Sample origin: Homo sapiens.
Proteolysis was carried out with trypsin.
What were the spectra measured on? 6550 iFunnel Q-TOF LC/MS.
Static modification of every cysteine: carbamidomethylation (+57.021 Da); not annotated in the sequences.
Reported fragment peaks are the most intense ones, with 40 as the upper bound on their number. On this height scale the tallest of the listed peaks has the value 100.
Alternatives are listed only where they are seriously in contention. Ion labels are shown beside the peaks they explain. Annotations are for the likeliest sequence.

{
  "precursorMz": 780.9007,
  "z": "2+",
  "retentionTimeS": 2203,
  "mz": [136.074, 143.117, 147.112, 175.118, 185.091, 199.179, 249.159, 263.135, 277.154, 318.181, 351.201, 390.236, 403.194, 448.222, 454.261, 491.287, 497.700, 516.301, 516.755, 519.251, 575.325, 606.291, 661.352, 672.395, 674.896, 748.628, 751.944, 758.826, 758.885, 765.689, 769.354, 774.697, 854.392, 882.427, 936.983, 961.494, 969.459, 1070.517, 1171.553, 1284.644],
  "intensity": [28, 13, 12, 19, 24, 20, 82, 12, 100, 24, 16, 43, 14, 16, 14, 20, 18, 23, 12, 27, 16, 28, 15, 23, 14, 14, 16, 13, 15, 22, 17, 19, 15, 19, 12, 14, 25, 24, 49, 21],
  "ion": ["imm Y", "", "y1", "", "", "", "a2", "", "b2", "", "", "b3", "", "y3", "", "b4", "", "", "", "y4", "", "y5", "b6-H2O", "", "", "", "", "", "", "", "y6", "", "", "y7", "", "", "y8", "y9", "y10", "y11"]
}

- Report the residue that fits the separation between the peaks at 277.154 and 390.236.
  A gap of 113.082 fits leucine or isoleucine (L/I), residue mass 113.084.

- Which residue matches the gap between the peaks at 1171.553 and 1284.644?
  The residue mass of leucine or isoleucine (L/I) is 113.084, which matches the gap of 113.091.

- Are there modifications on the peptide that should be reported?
  No.

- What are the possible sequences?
  LYITTSLYSAWDK [confident]

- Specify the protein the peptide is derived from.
  Methanethiol oxidase (SELENBP1, Q13228), residues 399 to 411.